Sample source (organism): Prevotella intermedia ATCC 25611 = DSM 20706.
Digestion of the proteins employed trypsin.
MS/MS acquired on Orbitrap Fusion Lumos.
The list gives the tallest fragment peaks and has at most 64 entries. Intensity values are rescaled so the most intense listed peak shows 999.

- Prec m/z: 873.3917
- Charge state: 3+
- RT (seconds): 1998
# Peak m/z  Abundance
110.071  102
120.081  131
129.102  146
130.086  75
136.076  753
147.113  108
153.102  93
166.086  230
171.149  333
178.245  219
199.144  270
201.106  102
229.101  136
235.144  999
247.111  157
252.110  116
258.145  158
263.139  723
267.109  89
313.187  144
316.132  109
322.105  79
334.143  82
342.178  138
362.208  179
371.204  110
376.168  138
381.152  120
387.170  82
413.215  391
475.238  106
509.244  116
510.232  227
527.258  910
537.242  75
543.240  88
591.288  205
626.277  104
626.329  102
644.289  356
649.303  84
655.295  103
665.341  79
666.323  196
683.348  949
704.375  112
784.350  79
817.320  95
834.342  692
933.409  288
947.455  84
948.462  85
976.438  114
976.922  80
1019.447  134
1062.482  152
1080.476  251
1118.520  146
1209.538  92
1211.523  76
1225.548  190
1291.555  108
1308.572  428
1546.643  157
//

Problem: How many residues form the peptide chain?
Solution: 23 residues.

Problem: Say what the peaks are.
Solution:
y(1)	147.113
y(3)	413.215
y(4)	527.258
y(5)	626.329
y(6)	683.348
y(6)++	342.178
y(7)	834.342
y(8)	933.409
y(9)	1080.476
y(10)	1211.523
y(11)	1308.572
y(17)++	976.438
b(2)	263.139
b(3)	362.208
b(4)	509.244
b(11)	1209.538
y(1)-H2O	129.102
y(1)-NH3	130.086
y(2)-H2O	258.145
y(4)-NH3	510.232
y(6)-H2O	665.341
y(6)-NH3	666.323
y(7)-NH3	817.320
y(11)-NH3	1291.555
b(6)-H2O	649.303
a(2)	235.144
int. VV-CO	171.149
int. VV	199.144
int. PM-CO	201.106
int. PM	229.101
int. VM(ox)	247.111
int. NH	252.110
int. HE	267.109
int. PSK	313.187
int. VM(ox)S-H2O	316.132
int. VM(ox)S	334.143
int. PMF	376.168
int. NHE	381.152
int. PMFV	475.238
int. PSKDD	543.240
int. PSKDDT	644.289
immonium H	110.071
immonium F	120.081
immonium Y	136.076

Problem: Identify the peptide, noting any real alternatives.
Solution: YVVM(ox)SAPSKDDTPMFVC(triox)GVNHEK 90%

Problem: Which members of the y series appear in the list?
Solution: y1, y3, y4, y5, y6, y7, y8, y9, y10, y11 and y17.

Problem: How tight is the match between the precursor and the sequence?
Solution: The calculated m/z is 873.3906, so the error is +1.3 ppm.